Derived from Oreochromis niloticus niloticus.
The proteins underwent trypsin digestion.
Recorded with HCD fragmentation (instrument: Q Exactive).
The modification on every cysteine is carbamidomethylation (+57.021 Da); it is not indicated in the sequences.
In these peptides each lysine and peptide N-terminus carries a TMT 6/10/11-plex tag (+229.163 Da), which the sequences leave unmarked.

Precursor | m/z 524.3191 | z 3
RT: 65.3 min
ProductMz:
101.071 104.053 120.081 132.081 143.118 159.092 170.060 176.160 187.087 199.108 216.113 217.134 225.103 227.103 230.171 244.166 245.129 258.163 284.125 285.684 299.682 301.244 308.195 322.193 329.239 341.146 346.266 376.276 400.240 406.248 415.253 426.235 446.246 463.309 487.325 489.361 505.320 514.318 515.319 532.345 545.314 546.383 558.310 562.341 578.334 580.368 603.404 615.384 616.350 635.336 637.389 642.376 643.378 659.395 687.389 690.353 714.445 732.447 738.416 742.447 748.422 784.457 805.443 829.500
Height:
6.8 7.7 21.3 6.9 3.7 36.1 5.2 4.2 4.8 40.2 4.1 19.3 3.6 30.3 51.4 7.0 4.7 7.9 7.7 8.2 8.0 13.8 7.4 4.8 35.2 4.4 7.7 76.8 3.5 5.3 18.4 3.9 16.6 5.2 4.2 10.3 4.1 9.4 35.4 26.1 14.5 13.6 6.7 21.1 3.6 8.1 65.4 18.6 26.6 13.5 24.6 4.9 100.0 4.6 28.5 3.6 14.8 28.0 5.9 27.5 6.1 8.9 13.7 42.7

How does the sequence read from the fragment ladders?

For precursor m/z 524.3191 and charge 3+: neutral mass 1569.935 Da.

y ladder, starting at 19.018 for water plus a proton, read from the C-terminus:
y1 376.276: +357.258 = K(+229.16)
y2 489.361: +113.085 = L/I
y3 546.383: +57.022 = G
y4 603.404: +57.021 = G
y5 732.447: +129.043 = E
y6 829.500: +97.053 = P
Gap between the last y ion and the whole peptide (MH+): 741.44 = a gap that this step does not resolve

b ladder, read from the N-terminal end, beginning with a proton (1.007):
b1 329.239: +328.232 = V with the terminal +229.16
b2 515.319: +186.080 = W
b3 643.378: +128.059 = Q
b4 742.447: +99.069 = V

Peptide: VWQVPEGGLK | calculated mass: 1569.928 Da. The ladders do not distinguish L from I.

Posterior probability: 99%
Peak annotations:
101.071,imm Q
159.092,imm W
199.108,int PE-CO
227.103,int PE
230.171,whole tag
284.125,int PEG
301.244,a1
329.239,b1
341.146,int PEGG
376.276,y1
406.248,y6-H2O^2
415.253,y6^2
487.325,a2
489.361,y2
515.319,b2
546.383,y3
603.404,y4
615.384,a3
643.378,b3
732.447,y5
742.447,b4
829.500,y6